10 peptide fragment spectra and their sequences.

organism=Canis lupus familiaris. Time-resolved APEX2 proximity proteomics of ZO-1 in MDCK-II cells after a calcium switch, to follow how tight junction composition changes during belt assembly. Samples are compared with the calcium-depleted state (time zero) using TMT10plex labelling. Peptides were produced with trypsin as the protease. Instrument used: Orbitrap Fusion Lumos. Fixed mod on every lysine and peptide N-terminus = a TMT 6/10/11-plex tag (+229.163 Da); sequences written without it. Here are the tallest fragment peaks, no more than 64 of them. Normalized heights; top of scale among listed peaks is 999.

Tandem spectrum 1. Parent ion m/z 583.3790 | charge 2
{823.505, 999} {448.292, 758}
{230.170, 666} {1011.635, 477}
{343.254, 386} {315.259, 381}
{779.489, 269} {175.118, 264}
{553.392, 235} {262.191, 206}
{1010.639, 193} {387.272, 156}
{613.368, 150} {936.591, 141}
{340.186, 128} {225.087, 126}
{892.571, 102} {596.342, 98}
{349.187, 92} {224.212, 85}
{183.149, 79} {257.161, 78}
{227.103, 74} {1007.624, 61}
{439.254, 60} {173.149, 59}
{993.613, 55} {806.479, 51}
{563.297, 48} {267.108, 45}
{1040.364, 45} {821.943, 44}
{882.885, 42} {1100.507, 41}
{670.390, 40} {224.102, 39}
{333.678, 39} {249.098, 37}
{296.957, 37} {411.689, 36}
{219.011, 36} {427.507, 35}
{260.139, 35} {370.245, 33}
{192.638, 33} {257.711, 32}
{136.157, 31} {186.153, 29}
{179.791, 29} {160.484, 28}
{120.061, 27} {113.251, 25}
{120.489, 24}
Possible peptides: {"LPLPELVR": "95%"}
Chemical formula: C52[13C]4H97N12[15N]O13
Calculated monoisotopic mass: 1164.7433 Da
Backbone bonds with an ion: 5 of 7
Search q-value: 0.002
Peak assignments: 175.12 [y1]; 387.27 [y3]; 613.37 [y5]; 823.51 [y7]; 343.25 [b1]; 553.39 [b3]; 779.49 [b5]; 892.57 [b6]; 257.16 [y2-NH3]; 370.25 [y3-NH3]; 596.34 [y5-NH3]; 806.48 [y7-NH3]; 315.26 [a1]; 227.10 [int PE]; 340.19 [int LPE]; 439.25 [int PELV]; 230.17 [intact tag]

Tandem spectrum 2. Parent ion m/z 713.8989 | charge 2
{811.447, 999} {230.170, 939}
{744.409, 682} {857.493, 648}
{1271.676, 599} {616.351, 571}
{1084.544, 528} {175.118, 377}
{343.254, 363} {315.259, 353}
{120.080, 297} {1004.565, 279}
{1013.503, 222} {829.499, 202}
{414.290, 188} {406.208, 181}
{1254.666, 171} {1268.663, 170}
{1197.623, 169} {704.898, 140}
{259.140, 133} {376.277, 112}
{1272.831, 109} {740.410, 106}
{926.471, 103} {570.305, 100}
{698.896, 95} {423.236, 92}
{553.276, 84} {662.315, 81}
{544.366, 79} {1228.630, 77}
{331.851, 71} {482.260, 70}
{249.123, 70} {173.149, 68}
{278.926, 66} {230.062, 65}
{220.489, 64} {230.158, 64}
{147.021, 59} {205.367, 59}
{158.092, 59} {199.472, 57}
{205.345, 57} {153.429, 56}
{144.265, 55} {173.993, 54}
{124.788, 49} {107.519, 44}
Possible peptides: {"LASDAGIFFTR": "99%"}
Chemical formula: C63[13C]4H104N15[15N]O18
Calculated monoisotopic mass: 1425.7819 Da
Backbone bonds with an ion: 9 of 10
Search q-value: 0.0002
Source protein: Endophilin-B2 (SH3GLB2, A0A8P0P2U1)
Peak assignments: 175.12 [y1]; 423.24 [y3]; 570.31 [y4]; 740.41 [y6]; 811.45 [y7]; 926.47 [y8]; 1013.50 [y9]; 1084.54 [y10]; 343.25 [b1]; 414.29 [b2]; 616.35 [b4]; 744.41 [b6]; 857.49 [b7]; 1004.57 [b8]; 158.09 [y1-NH3]; 259.14 [y2-NH3]; 406.21 [y3-NH3]; 553.28 [y4-NH3]; 315.26 [a1]; 829.50 [a7]; 704.90 [precursor-H2O²⁺]; 249.12 [int FT]; 120.08 [imm(F)]; 230.17 [intact tag]

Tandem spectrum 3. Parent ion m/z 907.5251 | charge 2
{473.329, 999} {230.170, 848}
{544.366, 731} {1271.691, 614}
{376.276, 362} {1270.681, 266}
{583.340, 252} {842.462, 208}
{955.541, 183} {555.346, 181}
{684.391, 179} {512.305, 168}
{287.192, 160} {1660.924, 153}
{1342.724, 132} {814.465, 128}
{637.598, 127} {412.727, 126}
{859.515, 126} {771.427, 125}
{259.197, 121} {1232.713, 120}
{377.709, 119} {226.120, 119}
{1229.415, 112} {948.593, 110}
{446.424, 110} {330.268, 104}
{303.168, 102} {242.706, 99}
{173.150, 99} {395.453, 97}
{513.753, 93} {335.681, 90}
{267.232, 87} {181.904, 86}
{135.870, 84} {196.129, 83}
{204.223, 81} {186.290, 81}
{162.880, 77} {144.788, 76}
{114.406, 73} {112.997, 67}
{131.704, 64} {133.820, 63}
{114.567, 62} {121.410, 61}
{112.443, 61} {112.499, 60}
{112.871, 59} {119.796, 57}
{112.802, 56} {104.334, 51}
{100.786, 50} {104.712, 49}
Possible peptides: {"GPQATSALSLDAPK": "99%"}
Chemical formula: C74[13C]8H138N18[15N]2O25
Calculated monoisotopic mass: 1813.0351 Da
Backbone bonds with an ion: 10 of 13
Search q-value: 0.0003
Source protein: AHNAK nucleoprotein (AHNAK, A0A8C0MJ24)
Peak assignments: 376.28 [y1]; 473.33 [y2]; 544.37 [y3]; 859.52 [y6]; 287.19 [b1]; 512.31 [b3]; 583.34 [b4]; 684.39 [b5]; 771.43 [b6]; 842.46 [b7]; 955.54 [b8]; 1270.68 [b11]; 259.20 [a1]; 555.35 [a4]; 814.47 [a7]; 226.12 [int PQ]; 230.17 [intact tag]

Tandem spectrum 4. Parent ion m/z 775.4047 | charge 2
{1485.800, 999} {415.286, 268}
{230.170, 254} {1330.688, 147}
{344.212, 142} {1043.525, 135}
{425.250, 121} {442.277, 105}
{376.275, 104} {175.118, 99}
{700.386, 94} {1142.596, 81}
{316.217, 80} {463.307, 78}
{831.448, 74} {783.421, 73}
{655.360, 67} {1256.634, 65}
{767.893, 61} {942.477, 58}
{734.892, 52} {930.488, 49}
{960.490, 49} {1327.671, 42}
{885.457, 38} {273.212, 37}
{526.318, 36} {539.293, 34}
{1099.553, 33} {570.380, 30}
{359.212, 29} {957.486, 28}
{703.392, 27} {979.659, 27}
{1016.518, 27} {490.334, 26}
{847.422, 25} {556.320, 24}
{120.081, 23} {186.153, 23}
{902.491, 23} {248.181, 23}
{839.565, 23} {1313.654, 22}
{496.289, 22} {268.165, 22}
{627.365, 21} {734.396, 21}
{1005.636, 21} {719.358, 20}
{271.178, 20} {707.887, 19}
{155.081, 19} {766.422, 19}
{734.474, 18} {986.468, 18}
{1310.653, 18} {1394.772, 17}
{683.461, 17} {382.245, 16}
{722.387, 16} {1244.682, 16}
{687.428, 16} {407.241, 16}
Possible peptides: {"NVM(+15.99)EQFNPGLR": "99%"}
Chemical formula: C64[13C]4H109N18[15N]O20S
Calculated monoisotopic mass: 1548.7922 Da
Backbone bonds with an ion: 7 of 10
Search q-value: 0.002
Peak assignments: 175.12 [y1]; 442.28 [y4]; 556.32 [y5]; 703.39 [y6]; 831.45 [y7]; 960.49 [y8]; 344.21 [b1]; 719.36 [b4]; 847.42 [b5]; 271.18 [y2-NH3]; 425.25 [y4-NH3]; 539.29 [y5-NH3]; 942.48 [y8-H2O]; 1043.53 [y9-CH4SO]; 1142.60 [y10-CH4SO]; 526.32 [b3-CH4SO]; 655.36 [b4-CH4SO]; 783.42 [b5-CH4SO]; 930.49 [b6-CH4SO]; 316.22 [a1]; 415.29 [a2]; 268.17 [int PGL]; 120.08 [imm(F)]; 230.17 [intact tag]

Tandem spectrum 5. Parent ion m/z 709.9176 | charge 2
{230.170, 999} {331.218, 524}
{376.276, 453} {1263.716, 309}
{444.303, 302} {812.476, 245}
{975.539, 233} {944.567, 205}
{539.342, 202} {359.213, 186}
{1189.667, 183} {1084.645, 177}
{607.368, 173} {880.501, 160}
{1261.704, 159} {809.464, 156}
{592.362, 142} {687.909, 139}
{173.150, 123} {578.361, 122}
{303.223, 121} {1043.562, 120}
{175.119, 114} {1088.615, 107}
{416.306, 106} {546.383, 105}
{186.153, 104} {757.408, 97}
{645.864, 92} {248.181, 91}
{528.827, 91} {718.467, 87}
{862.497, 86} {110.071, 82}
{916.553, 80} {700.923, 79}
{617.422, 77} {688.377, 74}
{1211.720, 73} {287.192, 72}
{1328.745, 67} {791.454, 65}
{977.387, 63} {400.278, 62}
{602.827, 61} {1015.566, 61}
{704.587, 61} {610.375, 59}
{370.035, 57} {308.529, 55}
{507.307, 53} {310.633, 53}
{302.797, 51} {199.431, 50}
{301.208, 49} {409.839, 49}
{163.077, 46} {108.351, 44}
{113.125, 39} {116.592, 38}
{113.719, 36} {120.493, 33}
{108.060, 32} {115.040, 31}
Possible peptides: {"TIYTTAYK": "99%"}
Chemical formula: C61[13C]8H109N11[15N]2O18
Calculated monoisotopic mass: 1417.8223 Da
Backbone bonds with an ion: 6 of 7
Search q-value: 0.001
Peak assignments: 376.28 [y1]; 539.34 [y2]; 610.38 [y3]; 812.48 [y5]; 975.54 [y6]; 1088.62 [y7]; 331.22 [b1]; 444.30 [b2]; 607.37 [b3]; 809.46 [b5]; 880.50 [b6]; 1043.56 [b7]; 791.45 [b5-H2O]; 862.50 [b6-H2O]; 303.22 [a1]; 416.31 [a2]; 1015.57 [a7]; 700.92 [precursor-H2O²⁺]; 230.17 [intact tag]

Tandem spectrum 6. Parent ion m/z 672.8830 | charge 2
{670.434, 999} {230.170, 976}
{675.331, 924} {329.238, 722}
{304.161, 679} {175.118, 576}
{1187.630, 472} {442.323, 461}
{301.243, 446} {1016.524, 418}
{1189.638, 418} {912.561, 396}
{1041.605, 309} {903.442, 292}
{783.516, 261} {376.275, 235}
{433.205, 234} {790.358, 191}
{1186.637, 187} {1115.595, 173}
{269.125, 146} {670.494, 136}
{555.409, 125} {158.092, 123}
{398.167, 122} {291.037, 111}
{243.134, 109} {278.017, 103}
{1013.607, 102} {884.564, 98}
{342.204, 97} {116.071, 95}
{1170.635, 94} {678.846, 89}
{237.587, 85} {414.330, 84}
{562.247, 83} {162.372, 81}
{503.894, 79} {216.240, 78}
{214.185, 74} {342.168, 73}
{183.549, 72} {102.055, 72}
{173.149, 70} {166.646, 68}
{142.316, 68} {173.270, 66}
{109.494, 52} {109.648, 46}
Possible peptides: {"VILDLEEER": "99%"}
Chemical formula: C56[13C]4H102N13[15N]O20
Calculated monoisotopic mass: 1343.7499 Da
Backbone bonds with an ion: 8 of 8
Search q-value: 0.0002
Peak assignments: 175.12 [y1]; 304.16 [y2]; 433.21 [y3]; 562.25 [y4]; 675.33 [y5]; 790.36 [y6]; 903.44 [y7]; 1016.52 [y8]; 329.24 [b1]; 442.32 [b2]; 555.41 [b3]; 670.43 [b4]; 783.52 [b5]; 912.56 [b6]; 1041.61 [b7]; 1170.64 [b8]; 158.09 [y1-NH3]; 301.24 [a1]; 414.33 [a2]; 884.56 [a6]; 1013.61 [a7]; 243.13 [int LE]; 342.20 [int ILD]; 102.06 [imm(E)]; 230.17 [intact tag]

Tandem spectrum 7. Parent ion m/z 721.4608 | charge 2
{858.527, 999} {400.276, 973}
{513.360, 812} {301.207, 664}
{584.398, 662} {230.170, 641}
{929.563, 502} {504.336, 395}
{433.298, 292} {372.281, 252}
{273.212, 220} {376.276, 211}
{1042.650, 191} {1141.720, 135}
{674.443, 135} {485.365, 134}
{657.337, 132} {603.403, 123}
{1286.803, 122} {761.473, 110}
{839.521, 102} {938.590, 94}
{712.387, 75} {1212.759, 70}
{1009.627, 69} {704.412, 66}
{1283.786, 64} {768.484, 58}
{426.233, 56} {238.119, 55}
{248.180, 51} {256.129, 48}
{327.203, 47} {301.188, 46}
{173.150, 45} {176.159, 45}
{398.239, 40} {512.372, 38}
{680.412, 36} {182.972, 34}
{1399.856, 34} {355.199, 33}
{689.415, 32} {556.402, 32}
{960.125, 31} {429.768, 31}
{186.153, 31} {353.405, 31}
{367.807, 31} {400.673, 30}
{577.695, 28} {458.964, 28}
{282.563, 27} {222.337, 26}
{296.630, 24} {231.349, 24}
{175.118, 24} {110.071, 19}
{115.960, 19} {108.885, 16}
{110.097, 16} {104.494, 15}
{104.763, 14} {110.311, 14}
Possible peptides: {"AVIAPSAVAGK": "99%"}
Chemical formula: C60[13C]8H118N14[15N]2O17
Calculated monoisotopic mass: 1440.9070 Da
Backbone bonds with an ion: 10 of 10
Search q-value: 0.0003
Source protein: NADH dehydrogenase [ubiquinone] 1 beta subcomplex subunit 11, mitochondrial (NDUFB11, A0A8C0SW88)
Peak assignments: 376.28 [y1]; 433.30 [y2]; 504.34 [y3]; 603.40 [y4]; 674.44 [y5]; 761.47 [y6]; 858.53 [y7]; 429.77 [y7²⁺]; 929.56 [y8]; 1042.65 [y9]; 1141.72 [y10]; 301.21 [b1]; 400.28 [b2]; 513.36 [b3]; 584.40 [b4]; 768.48 [b6]; 839.52 [b7]; 938.59 [b8]; 1009.63 [b9]; 273.21 [a1]; 372.28 [a2]; 485.37 [a3]; 556.40 [a4]; 238.12 [int APS-H2O]; 256.13 [int APS]; 355.20 [int PSAV]; 426.23 [int PSAVA]; 230.17 [intact tag]

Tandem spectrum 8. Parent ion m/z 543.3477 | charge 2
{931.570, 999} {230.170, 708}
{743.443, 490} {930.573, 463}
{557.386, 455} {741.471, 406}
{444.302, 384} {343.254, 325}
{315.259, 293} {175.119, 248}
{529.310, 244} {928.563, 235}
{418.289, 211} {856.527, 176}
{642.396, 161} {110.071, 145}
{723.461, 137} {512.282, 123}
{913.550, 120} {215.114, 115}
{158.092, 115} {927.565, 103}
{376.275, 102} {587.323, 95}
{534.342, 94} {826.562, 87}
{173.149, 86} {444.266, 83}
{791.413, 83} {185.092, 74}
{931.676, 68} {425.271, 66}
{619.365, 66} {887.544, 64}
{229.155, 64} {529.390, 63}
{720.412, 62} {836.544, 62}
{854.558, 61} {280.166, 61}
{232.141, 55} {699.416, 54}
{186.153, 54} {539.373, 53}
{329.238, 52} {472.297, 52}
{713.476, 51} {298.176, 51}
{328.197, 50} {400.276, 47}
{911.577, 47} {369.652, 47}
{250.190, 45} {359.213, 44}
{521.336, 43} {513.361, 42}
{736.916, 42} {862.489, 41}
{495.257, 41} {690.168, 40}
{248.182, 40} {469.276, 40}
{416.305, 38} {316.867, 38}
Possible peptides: {"ITLPSIGR": "99%"}
Chemical formula: C46[13C]4H89N12[15N]O13
Calculated monoisotopic mass: 1084.6807 Da
Backbone bonds with an ion: 6 of 7
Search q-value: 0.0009
Peak assignments: 175.12 [y1]; 232.14 [y2]; 529.31 [y5]; 642.40 [y6]; 743.44 [y7]; 343.25 [b1]; 444.30 [b2]; 557.39 [b3]; 741.47 [b5]; 854.56 [b6]; 911.58 [b7]; 158.09 [y1-NH3]; 215.11 [y2-NH3]; 328.20 [y3-NH3]; 512.28 [y5-NH3]; 539.37 [b3-H2O]; 723.46 [b5-H2O]; 836.54 [b6-H2O]; 315.26 [a1]; 416.31 [a2]; 529.39 [a3]; 713.48 [a5]; 826.56 [a6]; 534.34 [precursor-H2O²⁺]; 185.09 [int PS]; 280.17 [int LPS-H2O]; 298.18 [int LPS]; 230.17 [intact tag]

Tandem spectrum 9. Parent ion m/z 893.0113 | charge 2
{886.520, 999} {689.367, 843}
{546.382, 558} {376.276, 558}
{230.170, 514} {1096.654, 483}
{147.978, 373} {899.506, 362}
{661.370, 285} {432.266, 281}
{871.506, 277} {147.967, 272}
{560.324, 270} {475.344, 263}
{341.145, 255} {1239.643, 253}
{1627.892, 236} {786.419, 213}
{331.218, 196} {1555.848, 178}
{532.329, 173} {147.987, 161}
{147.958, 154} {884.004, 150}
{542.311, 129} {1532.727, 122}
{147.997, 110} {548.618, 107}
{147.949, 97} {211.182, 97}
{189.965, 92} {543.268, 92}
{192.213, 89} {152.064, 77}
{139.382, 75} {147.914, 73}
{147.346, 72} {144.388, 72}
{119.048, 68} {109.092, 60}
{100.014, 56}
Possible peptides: {"TTQEPLPQDAVK": "99%"}
Chemical formula: C73[13C]8H135N17[15N]2O25
Calculated monoisotopic mass: 1784.0086 Da
Backbone bonds with an ion: 9 of 11
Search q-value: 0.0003
Peak assignments: 376.28 [y1]; 475.34 [y2]; 546.38 [y3]; 886.52 [y6]; 1096.65 [y8]; 331.22 [b1]; 432.27 [b2]; 560.32 [b3]; 689.37 [b4]; 786.42 [b5]; 899.51 [b6]; 1239.64 [b9]; 542.31 [b3-H2O]; 532.33 [a3]; 661.37 [a4]; 871.51 [a6]; 884.00 [precursor-H2O²⁺]; 341.15 [int PQD]; 230.17 [intact tag]

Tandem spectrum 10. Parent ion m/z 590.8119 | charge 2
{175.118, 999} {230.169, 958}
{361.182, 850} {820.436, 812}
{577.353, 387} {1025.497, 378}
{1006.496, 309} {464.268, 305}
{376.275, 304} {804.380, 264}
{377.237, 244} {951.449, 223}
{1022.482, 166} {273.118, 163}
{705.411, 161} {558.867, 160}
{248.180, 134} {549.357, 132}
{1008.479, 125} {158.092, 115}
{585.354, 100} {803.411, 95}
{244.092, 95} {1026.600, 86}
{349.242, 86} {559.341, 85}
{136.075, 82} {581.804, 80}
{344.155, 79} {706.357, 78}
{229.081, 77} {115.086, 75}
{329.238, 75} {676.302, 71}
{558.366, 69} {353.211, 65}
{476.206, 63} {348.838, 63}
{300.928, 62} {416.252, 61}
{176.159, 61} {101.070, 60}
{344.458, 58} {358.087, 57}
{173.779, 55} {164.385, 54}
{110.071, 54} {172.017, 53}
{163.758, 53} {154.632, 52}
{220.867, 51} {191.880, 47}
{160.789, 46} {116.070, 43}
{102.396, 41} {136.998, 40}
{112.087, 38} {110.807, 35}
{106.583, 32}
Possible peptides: {"FSIQDADR": "99%"}
Chemical formula: C48[13C]4H82N13[15N]O17
Calculated monoisotopic mass: 1179.6087 Da
Backbone bonds with an ion: 6 of 7
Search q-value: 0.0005
Source protein: Phospholipid scramblase (PLSCR3, A0A8C0Q6B3)
Peak assignments: 175.12 [y1]; 361.18 [y3]; 476.21 [y4]; 804.38 [y7]; 377.24 [b1]; 464.27 [b2]; 577.35 [b3]; 705.41 [b4]; 820.44 [b5]; 1006.50 [b7]; 158.09 [y1-NH3]; 273.12 [y2-NH3]; 344.16 [y3-NH3]; 559.34 [b3-H2O]; 803.41 [b5-NH3]; 349.24 [a1]; 549.36 [a3]; 581.80 [precursor-H2O²⁺]; 244.09 [int QD]; 101.07 [imm(Q)]; 112.09 [imm(R-NH3)]; 230.17 [intact tag]